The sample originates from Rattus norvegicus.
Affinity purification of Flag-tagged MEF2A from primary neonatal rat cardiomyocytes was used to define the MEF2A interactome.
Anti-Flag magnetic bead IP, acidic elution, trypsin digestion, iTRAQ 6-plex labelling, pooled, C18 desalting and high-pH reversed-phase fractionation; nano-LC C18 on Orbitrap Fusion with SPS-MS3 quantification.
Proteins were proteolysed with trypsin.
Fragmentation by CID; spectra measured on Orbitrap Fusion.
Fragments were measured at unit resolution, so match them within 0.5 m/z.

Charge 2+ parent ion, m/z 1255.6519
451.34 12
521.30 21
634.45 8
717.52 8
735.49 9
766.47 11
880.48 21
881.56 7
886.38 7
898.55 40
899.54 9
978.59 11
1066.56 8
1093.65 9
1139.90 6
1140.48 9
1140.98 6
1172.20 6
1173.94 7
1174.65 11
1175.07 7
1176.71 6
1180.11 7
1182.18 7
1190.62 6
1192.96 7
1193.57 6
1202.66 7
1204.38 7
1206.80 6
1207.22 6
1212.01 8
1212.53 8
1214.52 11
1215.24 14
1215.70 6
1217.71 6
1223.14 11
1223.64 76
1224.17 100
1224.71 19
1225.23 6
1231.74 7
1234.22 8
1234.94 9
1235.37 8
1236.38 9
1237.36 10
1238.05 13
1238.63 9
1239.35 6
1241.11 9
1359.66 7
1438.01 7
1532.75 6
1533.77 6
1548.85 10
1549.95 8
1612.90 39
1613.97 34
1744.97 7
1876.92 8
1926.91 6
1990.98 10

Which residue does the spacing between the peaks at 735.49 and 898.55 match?
Taking the difference yields 163.06, in agreement with tyrosine (Y), residue mass 163.06.

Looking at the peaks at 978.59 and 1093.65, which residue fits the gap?
Measured gap 115.06 versus residue mass 115.03: a match to aspartate (D).

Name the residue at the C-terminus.
It is lysine (K).

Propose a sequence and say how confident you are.
[iTRAQ8plex]-TDITYPAGFM[Oxidation]DVISIDK[iTRAQ8plex]
Conf.: 98%

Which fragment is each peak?
451.34 (y1), 766.47 (y4), 978.59 (y6), 1093.65 (y7), 1612.90 (y12), 1876.92 (y14), 521.30 (b2), 634.45 (b3), 735.49 (b4), 898.55 (b5), 1066.56 (b7), 1532.75 (b11), 1744.97 (b13), 1223.64 (y8-NH3), 717.52 (b4-H2O), 880.48 (b5-H2O), 1926.91 (b15-H2O), 881.56 (b5-H2O iso1), 899.54 (b5 iso1), 1533.77 (b11 iso1), 1613.97 (y12 iso1)

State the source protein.
Small ribosomal subunit protein eS4 (Rps4x, P62703), residues 78 to 94.

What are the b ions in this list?
b2, b3, b4, b5, b7, b11 and b13.

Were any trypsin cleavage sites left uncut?
None were missed.